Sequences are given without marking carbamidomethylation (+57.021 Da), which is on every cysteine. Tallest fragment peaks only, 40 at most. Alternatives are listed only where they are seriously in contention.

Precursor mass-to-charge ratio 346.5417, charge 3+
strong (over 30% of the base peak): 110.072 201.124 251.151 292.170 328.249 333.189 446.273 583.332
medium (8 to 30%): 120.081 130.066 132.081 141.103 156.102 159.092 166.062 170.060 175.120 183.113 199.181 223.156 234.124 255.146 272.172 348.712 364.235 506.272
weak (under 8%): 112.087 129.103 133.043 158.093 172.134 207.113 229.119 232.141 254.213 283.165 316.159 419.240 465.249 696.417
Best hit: DIILHLTGR
Confidence: almost certain
Not ruled out: -
PTMs: none; Calculated mass: 1036.6029 Da; Error: +0.3 ppm; Intensity explained: 61%; Bonds covered: 7 of 8; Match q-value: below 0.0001; Source protein: Aconitate hydratase, mitochondrial (NCU04280, Q1K789); Protein's organism: Neurospora crassa; Residues whose order the peaks leave open: D1-I2
Labelled peaks: {"y1+": 175.120, "y2+": 232.141, "y3+": 333.189, "y4+": 446.273, "y5+": 583.332, "y5++": 292.170, "y6+": 696.417, "y6++": 348.712, "b2+": 229.119, "y1-NH3+": 158.093, "y3-NH3+": 316.159, "y5-H2O++": 283.165, "a2+": 201.124, "internal LH-CO": 223.156, "internal LH": 251.151, "internal ILH": 364.235, "immonium H": 110.072, "immonium R-NH3": 112.087}

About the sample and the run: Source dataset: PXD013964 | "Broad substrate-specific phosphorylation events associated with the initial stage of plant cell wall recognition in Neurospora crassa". Sample species: Neurospora crassa. Recorded for this sample: strain: FGSC 2489; genotype: wild type; medium: Vogel's salts, pre-grown on 2% sucrose; treatment: D-xylose; dose: 2 mM; time: 2 minute. The sample was digested using trypsin. Recorded on Q Exactive.